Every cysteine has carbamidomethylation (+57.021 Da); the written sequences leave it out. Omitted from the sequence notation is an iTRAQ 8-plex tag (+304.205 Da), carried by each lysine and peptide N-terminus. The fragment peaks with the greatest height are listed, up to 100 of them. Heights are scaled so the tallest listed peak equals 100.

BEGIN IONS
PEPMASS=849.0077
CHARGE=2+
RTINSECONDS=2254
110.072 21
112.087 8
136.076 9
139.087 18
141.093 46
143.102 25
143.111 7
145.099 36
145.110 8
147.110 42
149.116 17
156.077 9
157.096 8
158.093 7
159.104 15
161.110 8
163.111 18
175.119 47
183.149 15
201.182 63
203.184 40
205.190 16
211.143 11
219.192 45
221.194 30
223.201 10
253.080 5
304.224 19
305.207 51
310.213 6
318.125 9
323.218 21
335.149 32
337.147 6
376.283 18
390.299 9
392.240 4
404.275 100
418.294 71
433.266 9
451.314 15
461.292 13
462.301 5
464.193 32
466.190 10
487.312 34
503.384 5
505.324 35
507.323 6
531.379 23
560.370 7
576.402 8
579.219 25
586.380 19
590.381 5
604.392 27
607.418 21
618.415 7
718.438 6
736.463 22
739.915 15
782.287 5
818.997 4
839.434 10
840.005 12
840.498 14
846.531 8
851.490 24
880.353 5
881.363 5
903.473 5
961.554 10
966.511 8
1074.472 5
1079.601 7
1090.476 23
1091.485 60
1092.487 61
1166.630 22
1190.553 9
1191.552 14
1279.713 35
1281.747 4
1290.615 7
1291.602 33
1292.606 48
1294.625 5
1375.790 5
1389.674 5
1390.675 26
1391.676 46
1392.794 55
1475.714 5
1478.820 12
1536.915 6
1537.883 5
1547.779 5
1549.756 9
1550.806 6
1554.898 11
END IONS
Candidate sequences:
1. LLSLDDEKR	0.99
Calculated mass: 1695.9981 Da | Mass error: +1.6 ppm | Explained intensity: 19% | Cleavages seen: 8 of 8 | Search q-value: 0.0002 | From protein: F-box protein-like protein (C7M84_010152, A0A3R7M4A6) | Protein's organism: Penaeus vannamei | Precursor neutral mass: 1696.001 Da | Order not fixed by the main ion series: none
Explained peaks: 112.09: Imm-R-NH3, 158.09: y1-NH3, 175.12: y1, 390.30: a1, 418.29: b1, 503.38: a2, 531.38: b2, 607.42: y2, 618.42: b3, 736.46: y3, 840.01: p-H2O²⁺, 840.50: p-NH3²⁺, 846.53: b5, 851.49: y4, 961.55: b6, 966.51: y5, 1079.60: y6, 1166.63: y7, 1279.71: y8

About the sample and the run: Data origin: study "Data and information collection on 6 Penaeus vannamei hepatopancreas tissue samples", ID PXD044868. Derived from Penaeus vannamei. The sample: material: hepatopancreas; treatment: white spot syndrome virus infection; time: 12 h post infection. Proteolytic enzyme: trypsin. Instrument used: Q Exactive HF.